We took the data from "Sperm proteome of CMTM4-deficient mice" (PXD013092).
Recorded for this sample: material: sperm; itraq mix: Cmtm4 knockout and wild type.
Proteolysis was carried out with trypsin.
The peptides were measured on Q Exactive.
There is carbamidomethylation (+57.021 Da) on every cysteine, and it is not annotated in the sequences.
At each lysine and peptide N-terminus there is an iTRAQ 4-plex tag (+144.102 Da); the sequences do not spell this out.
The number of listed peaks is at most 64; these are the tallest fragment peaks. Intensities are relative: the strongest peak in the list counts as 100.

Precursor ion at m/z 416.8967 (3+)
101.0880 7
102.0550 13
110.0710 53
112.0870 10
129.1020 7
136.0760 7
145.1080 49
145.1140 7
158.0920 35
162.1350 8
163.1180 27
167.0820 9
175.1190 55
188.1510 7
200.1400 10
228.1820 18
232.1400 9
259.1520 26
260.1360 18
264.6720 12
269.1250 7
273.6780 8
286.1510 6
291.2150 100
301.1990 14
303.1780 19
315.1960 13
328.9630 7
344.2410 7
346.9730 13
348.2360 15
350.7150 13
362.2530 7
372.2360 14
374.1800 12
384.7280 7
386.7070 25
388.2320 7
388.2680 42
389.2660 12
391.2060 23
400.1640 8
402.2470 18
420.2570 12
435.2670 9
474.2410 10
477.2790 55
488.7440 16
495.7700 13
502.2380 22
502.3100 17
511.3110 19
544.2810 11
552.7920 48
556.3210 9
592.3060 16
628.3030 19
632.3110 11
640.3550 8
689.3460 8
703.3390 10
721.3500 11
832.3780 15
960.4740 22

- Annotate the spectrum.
  * 102.0550 = E immonium
* 112.0870 = R-NH3 immonium
* 145.1080 = tag ion
* 259.1520 = b1
* 264.6720 = b3^2
* 291.2150 = y1
* 344.2410 = a2
* 372.2360 = b2
* 386.7070 = b5^2
* 402.2470 = y2-H2O
* 420.2570 = y2
* 477.2790 = y3
* 495.7700 = y7^2
* 511.3110 = b3-NH3
* 592.3060 = y4
* 640.3550 = b4-NH3
* 703.3390 = y5-H2O
* 721.3500 = y5

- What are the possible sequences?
  NLREDGEK
Confidence: 99%
Other contenders: none

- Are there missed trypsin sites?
  Missed cleavages: 1; C-terminal to R3.

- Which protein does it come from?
  Guanine nucleotide-binding protein G(i) subunit alpha-3 (Gnai3, Q9DC51), residues 22 to 29; it is shared, with other genes numbering 2.

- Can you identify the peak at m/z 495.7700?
  m/z 495.7700 is due to y7^2, that is, the last 7 residues (LREDGEK), charge 2+.

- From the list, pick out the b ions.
  b1, b2, b3 and b5.